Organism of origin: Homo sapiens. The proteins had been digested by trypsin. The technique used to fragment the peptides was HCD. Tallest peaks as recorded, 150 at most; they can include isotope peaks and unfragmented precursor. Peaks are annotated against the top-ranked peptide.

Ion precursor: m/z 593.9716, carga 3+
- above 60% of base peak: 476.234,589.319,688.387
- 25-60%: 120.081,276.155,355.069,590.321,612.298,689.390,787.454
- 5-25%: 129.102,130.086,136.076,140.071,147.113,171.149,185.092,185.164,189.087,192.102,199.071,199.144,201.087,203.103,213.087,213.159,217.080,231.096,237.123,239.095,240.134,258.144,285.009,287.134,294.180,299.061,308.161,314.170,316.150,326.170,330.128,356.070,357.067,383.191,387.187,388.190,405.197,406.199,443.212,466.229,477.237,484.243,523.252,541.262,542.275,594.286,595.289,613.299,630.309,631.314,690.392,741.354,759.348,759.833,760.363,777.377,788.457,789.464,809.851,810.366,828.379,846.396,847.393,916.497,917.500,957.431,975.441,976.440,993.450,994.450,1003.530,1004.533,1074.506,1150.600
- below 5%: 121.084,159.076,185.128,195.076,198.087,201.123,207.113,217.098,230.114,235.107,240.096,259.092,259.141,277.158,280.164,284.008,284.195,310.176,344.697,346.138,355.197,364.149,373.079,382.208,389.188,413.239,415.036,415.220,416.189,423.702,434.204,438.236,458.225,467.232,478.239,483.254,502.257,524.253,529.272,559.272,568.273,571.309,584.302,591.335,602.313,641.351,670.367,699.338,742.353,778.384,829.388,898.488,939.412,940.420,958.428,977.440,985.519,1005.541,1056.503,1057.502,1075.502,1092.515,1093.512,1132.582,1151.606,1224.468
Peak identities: 147.113 (y1), 276.155 (y2), 405.197 (y3), 203.103 (y3++), 476.234 (y4), 589.319 (y5), 688.387 (y6), 344.697 (y6++), 787.454 (y7), 916.497 (y8), 1003.530 (y9), 1150.600 (y10), 231.096 (b2), 559.272 (b6), 630.309 (b7), 777.377 (b8), 993.450 (b10), 1092.515 (b11), 129.102 (y1-H2O), 130.086 (y1-NH3), 258.144 (y2-H2O), 387.187 (y3-H2O), 458.225 (y4-H2O), 571.309 (y5-H2O), 898.488 (y8-H2O), 985.519 (y9-H2O), 1132.582 (y10-H2O), 602.313 (y11-H2O++), 213.087 (b2-H2O), 326.170 (b3-H2O), 383.191 (b4-H2O), 484.243 (b5-H2O), 541.262 (b6-H2O), 612.298 (b7-H2O), 846.396 (b9-H2O), 975.441 (b10-H2O), 1074.506 (b11-H2O), 159.076 (GT internal), 171.149 (VV-CO internal), 185.128 (LA internal), 185.164 (VL-CO internal), 189.087 (SE-CO internal), 199.071 (SE-H2O internal), 199.144 (VV internal), 201.087 (AE internal), 207.113 (FS-CO internal), 213.159 (VL internal), 217.080 (SE internal), 217.098 (FS-H2O internal), 230.114 (TGA internal), 235.107 (FS internal), 259.092 (EE internal), 284.195 (VLA internal), 287.134 (GTGA internal), 314.170 (LAE internal), 316.150 (SEV internal), 330.128 (AEE internal), 346.138 (FSE-H2O internal), 364.149 (FSE internal), 413.239 (VLAE internal), 415.220 (SEVV internal), 443.212 (LAEE internal), 120.081 (immonium F), 121.084 (immonium F isotope), 277.158 (y2 isotope), 388.190 (y3-H2O isotope), 406.199 (y3 isotope), 477.237 (y4 isotope), 478.239 (y4 2nd isotope), 590.321 (y5 isotope), 613.299 (b7-H2O isotope), 631.314 (b7 isotope), 689.390 (y6 isotope), 690.392 (y6 2nd isotope), 778.384 (b8 isotope), 788.457 (y7 isotope), 789.464 (y7 2nd isotope), 847.393 (b9-H2O isotope), 917.500 (y8 isotope), 976.440 (b10-H2O isotope), 977.440 (b10-H2O 2nd isotope), 994.450 (b10 isotope), 1004.533 (y9 isotope), 1005.541 (y9 2nd isotope), 1075.502 (b11-H2O isotope), 1093.512 (b11 isotope), 1151.606 (y10 isotope)
Top hit: ETLGTGAFSEVVLAEEK - near certain
Mods: none | Error: -0.5 ppm | Matched intensity: 72% | Bonds covered: 12 of 16 | Neutral mass: 1778.893 Da | Stretches of unproven order: E1-T2, L3-G6